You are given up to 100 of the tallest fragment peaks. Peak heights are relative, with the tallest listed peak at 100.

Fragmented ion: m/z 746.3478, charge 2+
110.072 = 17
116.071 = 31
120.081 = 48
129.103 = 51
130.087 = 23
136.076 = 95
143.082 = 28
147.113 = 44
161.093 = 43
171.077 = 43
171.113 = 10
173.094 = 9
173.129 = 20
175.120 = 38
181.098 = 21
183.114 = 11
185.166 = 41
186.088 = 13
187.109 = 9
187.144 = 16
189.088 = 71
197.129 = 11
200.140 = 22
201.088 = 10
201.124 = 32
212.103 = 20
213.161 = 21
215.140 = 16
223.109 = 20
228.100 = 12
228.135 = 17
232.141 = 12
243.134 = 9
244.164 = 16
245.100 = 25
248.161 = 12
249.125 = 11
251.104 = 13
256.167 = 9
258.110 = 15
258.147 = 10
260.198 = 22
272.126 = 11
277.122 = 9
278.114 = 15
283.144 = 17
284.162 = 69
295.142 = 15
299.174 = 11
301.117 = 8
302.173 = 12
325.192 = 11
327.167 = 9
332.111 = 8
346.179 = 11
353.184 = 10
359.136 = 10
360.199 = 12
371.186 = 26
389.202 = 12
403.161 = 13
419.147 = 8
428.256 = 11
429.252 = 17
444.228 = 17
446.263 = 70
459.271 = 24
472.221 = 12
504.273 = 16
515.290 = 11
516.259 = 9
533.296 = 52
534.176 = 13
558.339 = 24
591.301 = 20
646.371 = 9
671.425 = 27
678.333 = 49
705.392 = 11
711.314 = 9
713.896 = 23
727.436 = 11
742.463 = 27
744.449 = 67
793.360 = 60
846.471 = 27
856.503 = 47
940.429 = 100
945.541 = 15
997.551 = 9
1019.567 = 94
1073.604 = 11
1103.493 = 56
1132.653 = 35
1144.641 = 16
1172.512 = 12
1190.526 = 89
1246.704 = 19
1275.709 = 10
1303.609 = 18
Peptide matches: {"STLSYFDSSDELK": 0.99}
Monoisotopic mass: 1490.6777 Da
Error: +2.3 ppm
Bonds covered: 10 of 12
Observed mass: 1490.681 Da
Peptide ends: one end was not made by the enzyme
Labelled peaks:
- y1, 147.113
- y2, 260.198
- y4, 504.273
- y5, 591.301
- y6, 678.333
- y7, 793.360
- y8, 940.429
- y9, 1103.493
- y10, 1190.526
- y11, 1303.609
- b2, 189.088
- b3, 302.173
- b4, 389.202
- y1-H2O, 129.103
- y1-NH3, 130.087
- y10-H2O, 1172.512
- b2-H2O, 171.077
- b3-H2O, 284.162
- a2, 161.093
- internal-SDE, 332.111
- imm. F, 120.081
- imm. Y, 136.076

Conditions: Digestion enzyme: trypsin. Fragmented using HCD.